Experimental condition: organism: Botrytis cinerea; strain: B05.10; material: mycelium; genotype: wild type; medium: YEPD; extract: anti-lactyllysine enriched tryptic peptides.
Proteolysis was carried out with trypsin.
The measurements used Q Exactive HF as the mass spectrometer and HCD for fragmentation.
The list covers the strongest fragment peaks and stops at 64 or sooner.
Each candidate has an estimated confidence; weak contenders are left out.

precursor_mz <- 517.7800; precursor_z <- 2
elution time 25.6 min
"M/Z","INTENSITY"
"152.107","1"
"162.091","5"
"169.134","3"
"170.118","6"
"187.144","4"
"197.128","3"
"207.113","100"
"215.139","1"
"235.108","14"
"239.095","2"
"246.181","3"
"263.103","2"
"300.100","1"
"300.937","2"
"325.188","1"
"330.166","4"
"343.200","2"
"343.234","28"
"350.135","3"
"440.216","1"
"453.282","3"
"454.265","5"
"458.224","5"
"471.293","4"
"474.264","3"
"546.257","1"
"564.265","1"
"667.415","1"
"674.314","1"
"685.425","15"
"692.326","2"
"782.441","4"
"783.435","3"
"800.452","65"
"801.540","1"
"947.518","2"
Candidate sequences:
1. SFDK[+86.0368]QPVK (probable, 90%)
Modified residues: hydroxyisobutyrylation on K4 | Calculated mass: 1033.5444 Da | Share of listed intensity explained: 91% | Observed mass: 1033.545 Da | Order not shown by the fragments: V7-K8
Interpreted peaks: 207.113 = a2, 800.452 = y6, 343.234 = y3, 685.425 = y5, 235.108 = b2, 454.265 = y4-NH3, 458.224 = int. DK[+86.0368]Q, 782.441 = y6-H2O, 330.166 = int. DK[+86.0368], 471.293 = y4, 453.282 = y4-H2O, 474.264 = y7(2+), 350.135 = b3, 169.134 = int. PV-CO, 246.181 = y2, 197.128 = int. PV, 263.103 = int. FD, 343.200 = int. K[+86.0368]Q, 947.518 = y7, 692.326 = b5, 325.188 = int. QPV, 564.265 = b4, 674.314 = b5-H2O, 546.257 = b4-H2O